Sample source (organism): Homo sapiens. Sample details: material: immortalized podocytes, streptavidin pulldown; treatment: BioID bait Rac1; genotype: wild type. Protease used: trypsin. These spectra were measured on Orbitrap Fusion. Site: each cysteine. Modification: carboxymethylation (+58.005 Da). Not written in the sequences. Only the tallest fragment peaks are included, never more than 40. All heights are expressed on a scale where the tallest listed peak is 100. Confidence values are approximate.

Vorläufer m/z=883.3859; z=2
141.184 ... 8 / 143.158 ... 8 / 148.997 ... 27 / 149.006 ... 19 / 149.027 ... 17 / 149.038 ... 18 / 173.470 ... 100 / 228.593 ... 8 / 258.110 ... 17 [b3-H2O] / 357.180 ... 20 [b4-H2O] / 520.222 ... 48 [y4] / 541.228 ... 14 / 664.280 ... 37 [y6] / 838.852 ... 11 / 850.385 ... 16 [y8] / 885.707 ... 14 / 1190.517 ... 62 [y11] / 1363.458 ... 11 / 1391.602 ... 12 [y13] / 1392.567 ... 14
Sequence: TSSVSNPQDSVGSPCSR (0.90)
Monoisotopic mass: 1764.7585 Da; Intensity explained: 44%; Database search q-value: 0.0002; Protein: Paxillin (PXN, P49023); Protein positions: 94-110; Measured neutral mass: 1764.757 Da; Order taken from the database: T1-V4, S5-N6, P7-D9, S10-V11, G12-S13, P14-R17